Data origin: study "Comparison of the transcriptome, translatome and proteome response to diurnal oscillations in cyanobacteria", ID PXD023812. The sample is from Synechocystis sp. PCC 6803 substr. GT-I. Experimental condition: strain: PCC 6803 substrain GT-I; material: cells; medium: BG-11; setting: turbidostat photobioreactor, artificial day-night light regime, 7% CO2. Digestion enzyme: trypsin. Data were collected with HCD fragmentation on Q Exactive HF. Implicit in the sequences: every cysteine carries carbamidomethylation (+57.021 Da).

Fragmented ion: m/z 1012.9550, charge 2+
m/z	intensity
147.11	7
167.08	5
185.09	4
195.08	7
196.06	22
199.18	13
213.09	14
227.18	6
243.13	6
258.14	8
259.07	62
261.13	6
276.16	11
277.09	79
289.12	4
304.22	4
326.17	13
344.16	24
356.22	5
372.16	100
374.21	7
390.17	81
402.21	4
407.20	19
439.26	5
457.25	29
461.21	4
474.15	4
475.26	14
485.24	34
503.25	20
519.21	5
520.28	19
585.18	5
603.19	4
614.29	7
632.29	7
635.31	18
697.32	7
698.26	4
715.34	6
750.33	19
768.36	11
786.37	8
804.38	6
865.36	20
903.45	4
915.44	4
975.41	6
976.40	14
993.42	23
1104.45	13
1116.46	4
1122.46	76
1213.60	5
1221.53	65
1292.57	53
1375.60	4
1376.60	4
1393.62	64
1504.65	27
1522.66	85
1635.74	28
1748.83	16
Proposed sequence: EM[Oxidation]LIETAVEQDDDLMEK 99%
Modifications: oxidation on M2
Molecular formula: C83H137N19O35S2
Calculated monoisotopic mass: 2023.8966 Da
Share of listed intensity explained: 88%
Cleavages seen: 15 of 16
Neutral mass: 2023.895 Da
Stretches of unproven order: E1-M2
Peaks accounted for: 147.11 -> y1; 199.18 -> LI-28 internal; 213.09 -> b2-64; 227.18 -> LI internal; 243.13 -> IE internal; 258.14 -> y2-18; 259.07 -> b2-18; 261.13 -> M[Oxidation]L internal; 276.16 -> y2; 277.09 -> b2; 326.17 -> b3-64; 356.22 -> LIE internal; 372.16 -> b3-18; 374.21 -> M[Oxidation]LI internal; 390.17 -> b3; 407.20 -> y3; 439.26 -> b4-64; 474.15 -> QDDD internal; 475.26 -> a4; 485.24 -> b4-18; 503.25 -> b4; 520.28 -> y4; 614.29 -> b5-18; 632.29 -> b5; 635.31 -> y5; 715.34 -> b6-18; 750.33 -> y6; 786.37 -> b7-18; 804.38 -> b7; 865.36 -> y7; 903.45 -> b8; 975.41 -> y8-18; 976.40 -> y8-17; 993.42 -> y8; 1104.45 -> y9-18; 1122.46 -> y9; 1221.53 -> y10; 1292.57 -> y11; 1375.60 -> y12-18; 1376.60 -> y12-18+i; 1393.62 -> y12; 1504.65 -> y13-18; 1522.66 -> y13; 1635.74 -> y14; 1748.83 -> y15